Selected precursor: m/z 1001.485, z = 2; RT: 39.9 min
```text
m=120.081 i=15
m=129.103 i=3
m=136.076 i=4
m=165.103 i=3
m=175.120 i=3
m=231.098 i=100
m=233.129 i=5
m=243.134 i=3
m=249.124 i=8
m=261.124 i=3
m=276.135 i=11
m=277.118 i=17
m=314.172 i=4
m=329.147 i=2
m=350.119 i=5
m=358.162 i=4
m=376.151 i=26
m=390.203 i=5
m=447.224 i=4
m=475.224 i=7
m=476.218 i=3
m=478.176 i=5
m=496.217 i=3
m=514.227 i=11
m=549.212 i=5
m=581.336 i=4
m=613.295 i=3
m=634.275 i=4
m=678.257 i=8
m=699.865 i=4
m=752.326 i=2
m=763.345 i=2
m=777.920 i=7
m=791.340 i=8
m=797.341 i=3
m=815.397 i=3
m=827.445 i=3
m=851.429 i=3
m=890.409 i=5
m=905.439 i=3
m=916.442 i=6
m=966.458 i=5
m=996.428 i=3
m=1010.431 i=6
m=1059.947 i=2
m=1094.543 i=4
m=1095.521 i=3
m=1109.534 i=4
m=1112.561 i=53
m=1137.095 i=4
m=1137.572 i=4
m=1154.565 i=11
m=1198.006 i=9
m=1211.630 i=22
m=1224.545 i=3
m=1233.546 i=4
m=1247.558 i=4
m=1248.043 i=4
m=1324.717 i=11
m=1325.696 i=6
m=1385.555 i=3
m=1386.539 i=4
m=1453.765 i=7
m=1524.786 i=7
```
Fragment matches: 514.227 -> y4; 613.295 -> y5; 815.397 -> y7; 916.442 -> y8; 1112.561 -> y10; 1211.630 -> y11; 1324.717 -> y12; 1453.765 -> y13; 1524.786 -> y14; 350.119 -> b2; 478.176 -> b3; 549.212 -> b4; 678.257 -> b5; 791.340 -> b6; 890.409 -> b7; 129.103 -> y1-H2O; 496.217 -> y4-H2O; 1094.543 -> y10-H2O; 1095.521 -> y10-NH3; 763.345 -> a6; 314.172 -> AEI internal; 329.147 -> QAE internal; 476.218 -> FQAE internal; 120.081 -> Imm-F
Call: [Acetyl]-C[Carbamidomethyl]FQAEIVPVTTTVHDDK - secure, 99%
Modified residues: acetylation on the N-terminus and carbamidomethylation on C1; Chemical formula: C87H136N22O30S; Matched intensity: 39%; Backbone bonds with an ion: 10 of 16; Protein's organism: Homo sapiens; Neutral mass: 2000.955 Da

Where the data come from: The sample material stems from Homo sapiens. Fragmentation technique: HCD.